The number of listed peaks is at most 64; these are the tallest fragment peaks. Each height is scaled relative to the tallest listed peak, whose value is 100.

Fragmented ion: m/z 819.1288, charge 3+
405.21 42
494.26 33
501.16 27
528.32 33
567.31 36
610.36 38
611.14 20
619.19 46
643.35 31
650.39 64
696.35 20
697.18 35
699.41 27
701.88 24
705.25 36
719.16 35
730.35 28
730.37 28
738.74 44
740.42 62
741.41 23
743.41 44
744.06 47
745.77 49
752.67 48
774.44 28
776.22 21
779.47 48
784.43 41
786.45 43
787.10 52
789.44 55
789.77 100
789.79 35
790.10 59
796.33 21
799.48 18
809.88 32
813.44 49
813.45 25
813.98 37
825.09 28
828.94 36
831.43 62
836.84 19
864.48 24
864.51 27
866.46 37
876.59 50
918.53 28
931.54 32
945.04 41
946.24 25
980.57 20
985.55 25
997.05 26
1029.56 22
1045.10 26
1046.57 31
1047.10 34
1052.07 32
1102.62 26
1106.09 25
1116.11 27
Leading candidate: VKQMIKAQKDKEKAVYAKMFA
Est. probability: 90%
PTMs: none; Chemical formula: C111H187N29O29S2; Calculated mass: 2454.3491 Da; Precursor error: +6.3 ppm; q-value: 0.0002; Residues whose order the peaks leave open: V1-K2, Q3-K6, Q8-K9, K11-A14, K18-A21
Identified fragments: [(528.32, "b9++"), (567.31, "y5"), (643.35, "y11++"), (730.35, "y6"), (743.41, "y19+++"), (799.48, "b7"), (813.44, "prec-NH3+++"), (813.98, "b14++"), (828.94, "y14++"), (864.48, "y15++"), (945.04, "b16++"), (980.57, "b17++"), (1106.09, "y19-NH3++")]

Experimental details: Sample origin: Mus musculus. Recorded for this sample: material: liver; extract: endogenous peptide extract. No protease digestion was performed before the peptides were measured. The spectra were recorded on timsTOF HT.